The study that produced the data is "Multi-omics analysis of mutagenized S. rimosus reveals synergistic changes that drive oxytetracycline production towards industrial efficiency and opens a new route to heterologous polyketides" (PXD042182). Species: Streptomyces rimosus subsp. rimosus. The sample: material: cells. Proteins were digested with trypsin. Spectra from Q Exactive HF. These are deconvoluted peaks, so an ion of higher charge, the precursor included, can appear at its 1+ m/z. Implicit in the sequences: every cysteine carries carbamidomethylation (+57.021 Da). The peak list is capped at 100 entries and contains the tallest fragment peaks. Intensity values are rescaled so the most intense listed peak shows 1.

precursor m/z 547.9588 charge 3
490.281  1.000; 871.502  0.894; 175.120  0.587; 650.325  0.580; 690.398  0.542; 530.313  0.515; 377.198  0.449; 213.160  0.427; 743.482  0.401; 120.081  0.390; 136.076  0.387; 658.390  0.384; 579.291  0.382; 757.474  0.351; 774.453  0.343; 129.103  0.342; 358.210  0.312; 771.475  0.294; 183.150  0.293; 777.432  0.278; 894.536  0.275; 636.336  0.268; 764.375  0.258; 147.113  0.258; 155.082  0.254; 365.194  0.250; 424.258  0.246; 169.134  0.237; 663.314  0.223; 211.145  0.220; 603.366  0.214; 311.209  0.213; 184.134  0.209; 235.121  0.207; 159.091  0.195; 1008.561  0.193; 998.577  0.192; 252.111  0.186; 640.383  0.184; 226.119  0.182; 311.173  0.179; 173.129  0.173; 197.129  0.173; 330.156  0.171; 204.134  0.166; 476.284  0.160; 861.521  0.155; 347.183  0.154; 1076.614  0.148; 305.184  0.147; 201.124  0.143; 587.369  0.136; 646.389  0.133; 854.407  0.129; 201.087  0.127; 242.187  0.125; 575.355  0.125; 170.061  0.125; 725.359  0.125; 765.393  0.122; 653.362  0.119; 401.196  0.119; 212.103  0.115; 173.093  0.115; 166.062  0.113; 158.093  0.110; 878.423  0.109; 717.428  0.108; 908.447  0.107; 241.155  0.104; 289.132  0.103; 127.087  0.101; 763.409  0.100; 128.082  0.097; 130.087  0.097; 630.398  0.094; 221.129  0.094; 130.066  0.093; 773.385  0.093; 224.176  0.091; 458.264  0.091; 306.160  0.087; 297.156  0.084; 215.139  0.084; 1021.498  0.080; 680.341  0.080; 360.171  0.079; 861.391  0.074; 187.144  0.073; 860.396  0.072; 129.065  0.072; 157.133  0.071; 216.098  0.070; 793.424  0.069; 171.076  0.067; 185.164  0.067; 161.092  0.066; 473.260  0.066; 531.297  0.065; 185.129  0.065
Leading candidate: IPVNPDQTSSIIAMR
Certainty: 99%
Chemical formula: C70H120N20O23S; Calculated monoisotopic mass: 1640.8556 Da; Precursor error: -0.6 ppm; Explained intensity: 24%; Backbone bonds with an ion: 10 of 14; Source protein: Major membrane protein I (mmpI3, A0ABY3YTV6); Protein's organism: Streptomyces rimosus; Measured neutral mass: 1640.855 Da; Stretches of unproven order: I1-P2, V3-N4, P5-D6, Q7-T8
Annotated peaks: y1-NH3 (158.093) | y1 (175.120) | a2 (183.150) | b2 (211.145) | y2-NH3 (289.132) | y2 (306.160) | PVN internal (311.173) | y3-NH3 (360.171) | y3 (377.198) | b4 (424.258) | y4-NH3 (473.260) | y4 (490.281) | y5 (603.366) | b6 (636.336) | y6 (690.398) | y7 (777.432) | b10-H2O (1021.498)